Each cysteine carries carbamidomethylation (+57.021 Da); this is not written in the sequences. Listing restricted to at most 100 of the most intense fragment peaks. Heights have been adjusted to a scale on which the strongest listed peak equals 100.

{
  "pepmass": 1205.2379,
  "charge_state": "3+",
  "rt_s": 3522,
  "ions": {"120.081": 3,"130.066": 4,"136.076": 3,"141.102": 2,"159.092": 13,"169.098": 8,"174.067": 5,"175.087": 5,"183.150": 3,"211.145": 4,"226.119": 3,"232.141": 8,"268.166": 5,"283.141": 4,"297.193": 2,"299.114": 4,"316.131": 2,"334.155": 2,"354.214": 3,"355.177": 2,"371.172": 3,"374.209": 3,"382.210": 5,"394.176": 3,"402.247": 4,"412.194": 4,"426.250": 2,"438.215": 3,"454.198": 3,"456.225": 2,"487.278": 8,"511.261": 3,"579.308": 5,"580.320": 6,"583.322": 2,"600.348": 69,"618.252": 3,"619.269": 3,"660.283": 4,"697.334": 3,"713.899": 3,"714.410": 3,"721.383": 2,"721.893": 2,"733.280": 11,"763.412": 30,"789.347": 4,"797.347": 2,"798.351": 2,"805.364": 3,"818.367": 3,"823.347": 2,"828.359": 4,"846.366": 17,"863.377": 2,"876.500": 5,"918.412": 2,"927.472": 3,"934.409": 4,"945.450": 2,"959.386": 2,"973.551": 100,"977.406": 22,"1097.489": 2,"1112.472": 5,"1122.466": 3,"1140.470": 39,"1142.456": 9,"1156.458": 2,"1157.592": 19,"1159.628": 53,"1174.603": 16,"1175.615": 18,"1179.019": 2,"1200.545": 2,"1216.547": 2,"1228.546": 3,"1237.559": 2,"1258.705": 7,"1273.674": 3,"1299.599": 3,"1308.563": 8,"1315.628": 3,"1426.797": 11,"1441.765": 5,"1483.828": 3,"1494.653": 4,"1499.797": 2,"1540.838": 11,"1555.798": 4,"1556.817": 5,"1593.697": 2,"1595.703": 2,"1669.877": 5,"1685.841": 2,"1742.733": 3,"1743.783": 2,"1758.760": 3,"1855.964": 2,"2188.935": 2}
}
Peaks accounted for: 232.141 is y2 | 402.247 is y4 | 600.348 is y6 | 763.412 is y7 | 382.210 is y7 2+ | 876.500 is y8 | 973.551 is y9 | 487.278 is y9 2+ | 1159.628 is y10 | 580.320 is y10 2+ | 1258.705 is y11 | 1426.797 is y13 | 713.899 is y13 2+ | 1483.828 is y14 | 1540.838 is y15 | 1669.877 is y16 | 618.252 is b5 | 733.280 is b6 | 846.366 is b7 | 977.406 is b8 | 1140.470 is b9 | 619.269 is b10 2+ | 1308.563 is b11 | 1494.653 is b12 | 1595.703 is b13 | 798.351 is b13 2+ | 583.322 is y6-NH3 | 927.472 is y17-H2O 2+ | 828.359 is b7-H2O | 959.386 is b8-H2O | 1122.466 is b9-H2O | 789.347 is b13-H2O 2+ | 818.367 is a7 | 1112.472 is a9 | 141.102 is int. PA-CO | 169.098 is int. PA | 183.150 is int. PI-CO | 211.145 is int. PI | 226.119 is int. GPA | 268.166 is int. PAV | 283.141 is int. GGPA | 355.177 is int. PAW | 374.209 is int. PIY | 456.225 is int. PAWT | 120.081 is immonium F | 136.076 is immonium Y | 159.092 is immonium W
Peptide candidates:
1. TSEYHDIMYPAWTFW(+15.99)EGGPAVWPIYPTGLGR - 0.85
2. TSEYHDIMYPAW(+15.99)TFWEGGPAVWPIYPTGLGR - 0.10
The fragments leave the site open.
Mods: oxidation on W15
Calculated monoisotopic mass: 3612.6813 Da
Mass error: +2.9 ppm
Matched intensity: 72%
Protein's organism: Homo sapiens
Residues whose order the peaks leave open: T1-H5, F14-W15, P19-A20, P26-T27, G28-L29, G30-R31

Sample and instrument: The sample originates from Homo sapiens. Proteolysis: trypsin. The method of fragmentation was HCD.